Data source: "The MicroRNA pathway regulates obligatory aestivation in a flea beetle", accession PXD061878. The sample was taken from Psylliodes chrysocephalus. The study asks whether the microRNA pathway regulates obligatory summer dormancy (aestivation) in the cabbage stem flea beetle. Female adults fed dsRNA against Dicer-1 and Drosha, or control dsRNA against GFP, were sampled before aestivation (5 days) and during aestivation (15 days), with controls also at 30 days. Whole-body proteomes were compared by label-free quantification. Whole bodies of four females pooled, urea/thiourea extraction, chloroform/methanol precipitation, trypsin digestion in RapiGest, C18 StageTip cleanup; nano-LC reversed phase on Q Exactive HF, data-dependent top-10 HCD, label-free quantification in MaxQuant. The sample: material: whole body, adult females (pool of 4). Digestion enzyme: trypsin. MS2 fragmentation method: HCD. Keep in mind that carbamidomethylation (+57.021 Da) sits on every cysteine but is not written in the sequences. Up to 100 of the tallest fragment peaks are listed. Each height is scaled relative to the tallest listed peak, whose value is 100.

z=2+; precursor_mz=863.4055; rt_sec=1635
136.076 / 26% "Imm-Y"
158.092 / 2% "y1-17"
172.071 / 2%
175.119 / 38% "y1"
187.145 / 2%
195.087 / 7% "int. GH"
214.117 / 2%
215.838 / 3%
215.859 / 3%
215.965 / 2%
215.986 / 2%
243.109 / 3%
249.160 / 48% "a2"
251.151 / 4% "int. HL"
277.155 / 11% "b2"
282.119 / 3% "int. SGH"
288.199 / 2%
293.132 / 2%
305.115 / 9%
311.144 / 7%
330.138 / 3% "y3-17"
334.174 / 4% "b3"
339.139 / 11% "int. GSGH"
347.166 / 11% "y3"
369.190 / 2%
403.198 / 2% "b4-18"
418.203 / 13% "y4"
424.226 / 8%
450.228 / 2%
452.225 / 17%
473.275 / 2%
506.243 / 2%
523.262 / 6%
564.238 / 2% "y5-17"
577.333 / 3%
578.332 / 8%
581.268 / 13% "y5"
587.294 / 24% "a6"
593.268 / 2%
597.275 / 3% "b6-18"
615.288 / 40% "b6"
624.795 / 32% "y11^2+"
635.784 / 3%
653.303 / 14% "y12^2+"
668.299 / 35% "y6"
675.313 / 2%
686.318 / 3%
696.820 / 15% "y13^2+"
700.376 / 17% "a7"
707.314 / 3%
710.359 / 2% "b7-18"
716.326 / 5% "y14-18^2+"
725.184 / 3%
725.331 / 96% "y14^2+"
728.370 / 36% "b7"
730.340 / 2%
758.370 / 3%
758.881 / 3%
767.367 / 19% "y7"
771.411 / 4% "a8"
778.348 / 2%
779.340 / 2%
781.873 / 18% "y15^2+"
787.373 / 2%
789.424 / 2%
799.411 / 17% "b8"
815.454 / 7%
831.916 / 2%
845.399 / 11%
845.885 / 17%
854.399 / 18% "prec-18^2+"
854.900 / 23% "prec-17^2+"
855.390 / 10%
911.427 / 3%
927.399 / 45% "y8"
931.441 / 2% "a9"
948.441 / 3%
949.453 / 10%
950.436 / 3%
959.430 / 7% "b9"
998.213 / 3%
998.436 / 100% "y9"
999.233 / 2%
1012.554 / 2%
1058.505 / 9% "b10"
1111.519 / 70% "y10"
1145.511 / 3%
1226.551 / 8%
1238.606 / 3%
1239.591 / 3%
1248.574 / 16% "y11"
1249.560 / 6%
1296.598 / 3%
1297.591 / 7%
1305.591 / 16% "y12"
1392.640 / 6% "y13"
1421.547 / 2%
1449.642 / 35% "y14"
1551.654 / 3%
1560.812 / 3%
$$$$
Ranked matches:
- YIGSGHLACVSYAGDR	99%
Modifications: only the fixed ones; Elemental formula: C74H112N22O24S; Theoretical neutral mass: 1724.7941 Da; Error: +1.4 ppm; Matched intensity: 80%; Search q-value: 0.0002; From protein: Uncharacterized protein (PSYICH_LOCUS8518, A0A9P0GG61); Protein positions: 376-391; Species: Psylliodes chrysocephalus; Precursor neutral mass: 1724.796 Da
Apparently also in the isolation window: GNAGQANYGLANSAMER (2+, m/z 862.40): b2 (172.071), b3 (243.109), y5 (593.268), y6 (707.314), y7 (778.348), y12 (1296.598)